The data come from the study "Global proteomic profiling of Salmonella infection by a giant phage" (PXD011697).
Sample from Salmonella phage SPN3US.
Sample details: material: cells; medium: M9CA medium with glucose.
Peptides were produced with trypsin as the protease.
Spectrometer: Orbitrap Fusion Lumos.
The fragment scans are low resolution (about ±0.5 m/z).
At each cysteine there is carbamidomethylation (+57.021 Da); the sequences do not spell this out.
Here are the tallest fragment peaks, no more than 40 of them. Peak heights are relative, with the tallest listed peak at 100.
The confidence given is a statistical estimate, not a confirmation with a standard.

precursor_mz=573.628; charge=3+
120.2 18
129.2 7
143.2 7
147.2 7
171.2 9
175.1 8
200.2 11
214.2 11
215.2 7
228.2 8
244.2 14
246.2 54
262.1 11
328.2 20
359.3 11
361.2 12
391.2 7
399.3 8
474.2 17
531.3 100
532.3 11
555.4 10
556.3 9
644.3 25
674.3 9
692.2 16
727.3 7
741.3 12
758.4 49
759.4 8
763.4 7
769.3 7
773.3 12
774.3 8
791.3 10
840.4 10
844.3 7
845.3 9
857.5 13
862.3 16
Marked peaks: 175.1: y1+ +R | 246.2: y2+ +A | 361.2: y3+ +D | 474.2: y4+ +I | 531.3: y5+ +G | 644.3: y6+ +L | 758.4: y7+ +N | 857.5: y8+ +V | 262.1: b2+ +FN | 391.2: b3+ +E | 692.2: b6+ +SVD | 791.3: b7+ +V | 862.3: b8+ +A | 228.2: y2-H2O+ | 741.3: y7-NH3+ | 840.4: y8-NH3+ | 244.2: b2-H2O+ | 674.3: b6-H2O+ | 844.3: b8-H2O+ | 845.3: b8-NH3+ | 763.4: a7+ | 773.3: b7-H2O+ or b15++ | 532.3: y5+ isotope | 759.4: y7+ isotope
Candidate peptides:
1. FNESVDVAVNLGIDAR, confident
Modifications: none | Molecular formula: C74H119N21O26 | Measured neutral mass: 1717.862 Da | Order not shown by the fragments: F1-N2, S4-D6